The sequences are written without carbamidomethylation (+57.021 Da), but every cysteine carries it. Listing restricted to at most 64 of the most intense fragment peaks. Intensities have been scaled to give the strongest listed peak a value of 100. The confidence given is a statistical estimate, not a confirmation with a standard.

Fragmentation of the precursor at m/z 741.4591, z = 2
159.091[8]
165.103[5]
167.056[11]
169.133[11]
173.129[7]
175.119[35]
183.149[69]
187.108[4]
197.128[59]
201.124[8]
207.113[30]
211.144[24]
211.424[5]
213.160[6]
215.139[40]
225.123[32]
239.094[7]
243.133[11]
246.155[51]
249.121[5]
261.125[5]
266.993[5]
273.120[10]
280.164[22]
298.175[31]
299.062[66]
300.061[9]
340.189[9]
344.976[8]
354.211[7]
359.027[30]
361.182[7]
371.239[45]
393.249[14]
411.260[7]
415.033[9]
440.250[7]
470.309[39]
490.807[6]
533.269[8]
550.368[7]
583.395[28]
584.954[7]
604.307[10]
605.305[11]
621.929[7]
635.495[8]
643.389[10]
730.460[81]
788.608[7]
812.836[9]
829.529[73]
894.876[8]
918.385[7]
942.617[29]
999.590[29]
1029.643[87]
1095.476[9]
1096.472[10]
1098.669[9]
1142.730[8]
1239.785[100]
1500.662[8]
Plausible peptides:
#1 (+42.01)-SLPISLVFLVPVR, 0.99
Modifications: acetylation on the N-terminus
Monoisotopic mass: 1480.9017 Da
Share of listed intensity explained: 65%
Taxon: Homo sapiens
Measured neutral mass: 1480.904 Da
Residues whose order the peaks leave open: S1-L2, P11-V12
Identified fragments: 169.133 [internal VP-CO]; 173.129 [internal IS-CO]; 175.119 [y1]; 183.149 [internal LP-CO]; 197.128 [internal VP]; 201.124 [internal IS]; 211.144 [internal LP]; 213.160 [internal LV]; 215.139 [a2]; 225.123 [b2-H2O]; 243.133 [b2]; 280.164 [internal PIS-H2O]; 298.175 [internal PIS]; 340.189 [b3]; 354.211 [y3-NH3]; 371.239 [y3]; 411.260 [internal LPIS]; 470.309 [y4]; 583.395 [y5]; 730.460 [y6]; 829.529 [y7]; 942.617 [y8]; 1029.643 [y9]; 1142.730 [y10]; 1239.785 [y11]

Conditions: Sample species: Homo sapiens. The protease here was trypsin. The method of fragmentation was HCD.